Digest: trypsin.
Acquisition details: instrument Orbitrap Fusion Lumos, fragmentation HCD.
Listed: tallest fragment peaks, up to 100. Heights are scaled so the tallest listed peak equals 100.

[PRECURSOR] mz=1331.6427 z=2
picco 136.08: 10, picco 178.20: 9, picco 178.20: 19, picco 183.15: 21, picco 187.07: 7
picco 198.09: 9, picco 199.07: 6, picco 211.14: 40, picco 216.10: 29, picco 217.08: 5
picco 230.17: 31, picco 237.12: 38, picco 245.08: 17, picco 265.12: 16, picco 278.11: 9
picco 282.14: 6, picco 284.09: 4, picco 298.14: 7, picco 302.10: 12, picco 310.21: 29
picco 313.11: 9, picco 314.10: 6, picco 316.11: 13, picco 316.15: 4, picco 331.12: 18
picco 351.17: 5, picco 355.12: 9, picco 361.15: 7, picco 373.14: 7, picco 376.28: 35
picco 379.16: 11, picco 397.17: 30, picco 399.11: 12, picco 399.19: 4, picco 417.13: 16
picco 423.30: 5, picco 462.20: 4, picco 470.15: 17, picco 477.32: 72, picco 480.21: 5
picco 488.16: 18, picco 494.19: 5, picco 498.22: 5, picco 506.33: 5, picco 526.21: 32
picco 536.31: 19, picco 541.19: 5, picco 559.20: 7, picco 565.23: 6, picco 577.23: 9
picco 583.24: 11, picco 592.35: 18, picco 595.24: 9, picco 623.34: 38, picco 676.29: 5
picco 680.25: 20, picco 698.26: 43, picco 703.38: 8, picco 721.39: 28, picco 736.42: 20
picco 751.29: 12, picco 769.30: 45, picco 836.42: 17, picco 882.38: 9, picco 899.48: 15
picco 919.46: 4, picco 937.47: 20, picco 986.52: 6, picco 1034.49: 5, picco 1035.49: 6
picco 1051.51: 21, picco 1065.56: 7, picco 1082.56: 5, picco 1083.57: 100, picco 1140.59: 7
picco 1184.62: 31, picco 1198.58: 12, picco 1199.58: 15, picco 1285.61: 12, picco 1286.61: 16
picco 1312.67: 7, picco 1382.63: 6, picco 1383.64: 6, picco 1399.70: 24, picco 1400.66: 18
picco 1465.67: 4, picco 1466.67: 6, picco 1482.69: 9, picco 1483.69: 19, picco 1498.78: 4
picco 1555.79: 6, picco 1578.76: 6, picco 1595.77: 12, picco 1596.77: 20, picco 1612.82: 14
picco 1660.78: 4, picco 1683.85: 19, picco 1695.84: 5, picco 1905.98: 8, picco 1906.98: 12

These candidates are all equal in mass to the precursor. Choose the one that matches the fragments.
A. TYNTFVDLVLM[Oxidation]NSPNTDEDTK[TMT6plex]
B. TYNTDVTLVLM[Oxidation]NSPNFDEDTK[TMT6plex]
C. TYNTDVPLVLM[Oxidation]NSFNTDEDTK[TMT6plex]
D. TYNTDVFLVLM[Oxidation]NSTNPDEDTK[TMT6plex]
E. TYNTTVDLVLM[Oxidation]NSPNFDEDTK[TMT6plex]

Answer: C
Ion matches (b and y): 11 for A, 10 for B, 14 for C, 10 for D and 9 for E.

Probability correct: 98%
Assigned peaks:
* 376.28 = y1
* 477.32 = y2
* 592.35 = y3
* 721.39 = y4
* 836.42 = y5
* 937.47 = y6
* 1051.51 = y7
* 1198.58 = y8
* 1285.61 = y9
* 1199.58 = y19++
* 265.12 = b2
* 379.16 = b3
* 480.21 = b4
* 595.24 = b5
* 703.38 = y4-H2O
* 919.46 = y6-H2O
* 1034.49 = y7-NH3
* 1382.63 = y10-NH3
* 1482.69 = y11-CH4SO
* 1595.77 = y12-CH4SO
* 361.15 = b3-H2O
* 462.20 = b4-H2O
* 577.23 = b5-H2O
* 676.29 = b6-H2O
* 237.12 = a2
* 351.17 = a3
* 298.14 = int. TDV-H2O
* 310.21 = int. VPL
* 313.11 = int. NTD-H2O
* 316.15 = int. TDV
* 331.12 = int. NTD
* 423.30 = int. PLVL
* 494.19 = int. YNTD
* 136.08 = imm. Y
* 230.17 = tag ion
* 1035.49 = y7-NH3 isotope
* 1286.61 = y9 isotope
* 1383.64 = y10-NH3 isotope
* 1596.77 = y12-CH4SO isotope